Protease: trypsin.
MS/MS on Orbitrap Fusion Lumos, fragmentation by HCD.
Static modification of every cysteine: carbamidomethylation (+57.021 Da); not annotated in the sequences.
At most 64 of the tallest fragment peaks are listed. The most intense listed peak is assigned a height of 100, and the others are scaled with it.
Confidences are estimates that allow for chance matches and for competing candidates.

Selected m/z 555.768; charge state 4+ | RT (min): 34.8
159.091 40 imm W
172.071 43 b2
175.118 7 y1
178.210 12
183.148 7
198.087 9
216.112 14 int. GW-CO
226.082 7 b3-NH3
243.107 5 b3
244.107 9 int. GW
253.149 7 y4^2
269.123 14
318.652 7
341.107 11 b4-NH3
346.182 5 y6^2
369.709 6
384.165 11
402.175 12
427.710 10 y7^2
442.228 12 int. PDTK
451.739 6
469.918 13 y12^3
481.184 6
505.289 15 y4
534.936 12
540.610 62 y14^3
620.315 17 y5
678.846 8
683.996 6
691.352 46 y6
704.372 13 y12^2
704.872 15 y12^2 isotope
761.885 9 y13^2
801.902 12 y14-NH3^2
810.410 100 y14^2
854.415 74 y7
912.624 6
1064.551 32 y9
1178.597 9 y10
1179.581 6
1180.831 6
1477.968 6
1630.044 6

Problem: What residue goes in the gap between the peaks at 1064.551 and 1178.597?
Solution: The match is asparagine (N): gap 114.046, residue mass 114.043.

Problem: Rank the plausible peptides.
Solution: {"GNADGWPDTKNPLYADAMKR": "99%"}

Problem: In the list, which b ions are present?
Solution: b2 and b3.